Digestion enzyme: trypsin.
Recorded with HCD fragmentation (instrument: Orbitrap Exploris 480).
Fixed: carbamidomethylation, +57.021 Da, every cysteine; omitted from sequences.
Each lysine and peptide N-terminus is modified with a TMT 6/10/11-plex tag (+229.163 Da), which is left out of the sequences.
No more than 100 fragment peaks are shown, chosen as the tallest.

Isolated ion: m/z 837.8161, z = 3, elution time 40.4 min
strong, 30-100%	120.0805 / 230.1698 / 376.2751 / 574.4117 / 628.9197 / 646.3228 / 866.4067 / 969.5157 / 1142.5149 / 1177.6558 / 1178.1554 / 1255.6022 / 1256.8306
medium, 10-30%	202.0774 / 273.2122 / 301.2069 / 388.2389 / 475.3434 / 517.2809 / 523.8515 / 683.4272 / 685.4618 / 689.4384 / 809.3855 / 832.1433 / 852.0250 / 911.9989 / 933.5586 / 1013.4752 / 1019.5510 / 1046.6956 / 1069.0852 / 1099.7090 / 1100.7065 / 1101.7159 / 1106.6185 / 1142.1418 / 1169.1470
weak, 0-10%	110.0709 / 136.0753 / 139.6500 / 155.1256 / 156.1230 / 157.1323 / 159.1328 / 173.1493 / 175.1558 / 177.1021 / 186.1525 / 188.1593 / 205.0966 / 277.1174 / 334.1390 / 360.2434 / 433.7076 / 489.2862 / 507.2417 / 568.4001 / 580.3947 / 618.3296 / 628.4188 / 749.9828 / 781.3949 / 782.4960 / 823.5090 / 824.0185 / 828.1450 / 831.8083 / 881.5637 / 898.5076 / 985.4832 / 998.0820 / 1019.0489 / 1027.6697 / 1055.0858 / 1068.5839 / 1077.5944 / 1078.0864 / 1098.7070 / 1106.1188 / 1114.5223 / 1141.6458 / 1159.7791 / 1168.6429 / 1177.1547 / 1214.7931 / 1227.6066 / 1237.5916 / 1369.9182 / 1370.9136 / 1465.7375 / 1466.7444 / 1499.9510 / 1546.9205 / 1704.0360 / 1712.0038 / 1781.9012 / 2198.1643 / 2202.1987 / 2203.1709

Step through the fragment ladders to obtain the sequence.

A precursor at m/z 837.8161 with charge 3+ means a neutral mass of 2510.426 Da.

The y ladder begins at 19.018 (water plus a proton) and is read from the C-terminus:
y1 376.2751: +357.2573 = K(+229.16)
y2 475.3434: +99.0683 = V
y3 574.4117: +99.0683 = V
y4 689.4384: +115.0267 = D
y5 1046.6956: +357.2572 = K(+229.16)
y6 1159.7791: +113.0835 = L/I
y7 1256.8306: +97.0515 = P
y8 1369.9182: +113.0876 = L/I
From the final y ion to the full peptide (MH+): 1141.52 = a gap, left open

b ladder from the N-terminus, baseline proton = 1.007:
b1 301.2069: +300.1996 = A with the terminal +229.16
b2 388.2389: +87.0320 = S
b3 517.2809: +129.0420 = E
b4 646.3228: +129.0419 = E
b5 809.3855: +163.0627 = Y
b6 866.4067: +57.0212 = G
b7 1013.4752: +147.0685 = F
b8 1142.5149: +129.0397 = E
b9 1255.6022: +113.0873 = L/I
b11 1465.7375: +210.1353 = a gap consistent with L/I + P

Peptide matched to the spectrum: ASEEYGFEIPLKDVVK, computed mass 2510.424 Da. Note that the steps do not separate L from I.

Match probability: 0.99
Fragment annotation:
376.2751: y1
475.3434: y2
574.4117: y3
689.4384: y4
1046.6956: y5
523.8515: y5++
1159.7791: y6
580.3947: y6++
1256.8306: y7
628.9197: y7++
1369.9182: y8
685.4618: y8++
749.9828: y9++
823.5090: y10++
852.0250: y11++
933.5586: y12++
998.0820: y13++
1106.1188: y15++
301.2069: b1
388.2389: b2
517.2809: b3
646.3228: b4
809.3855: b5
866.4067: b6
1013.4752: b7
1142.5149: b8
1255.6022: b9
1465.7375: b11
911.9989: b12++
969.5157: b13++
1019.0489: b14++
1068.5839: b15++
1237.5916: b9-H2O
273.2122: a1
360.2434: a2
489.2862: a3
618.3296: a4
781.3949: a5
985.4832: a7
1114.5223: a8
1227.6066: a9
831.8083: precursor-H2O+++
832.1433: precursor-NH3+++
177.1021: internal GF-CO
205.0966: internal GF
277.1174: internal FE
334.1390: internal GFE
568.4001: internal PLK
683.4272: internal PLKD
782.4960: internal PLKDV
881.5637: internal PLKDVV
120.0805: imm F
136.0753: imm Y
230.1698: whole tag
1019.5510: b14++ 13C
1069.0852: b15++ 13C
1106.6185: y15++ 13C
1370.9136: y8 13C
1466.7444: b11 13C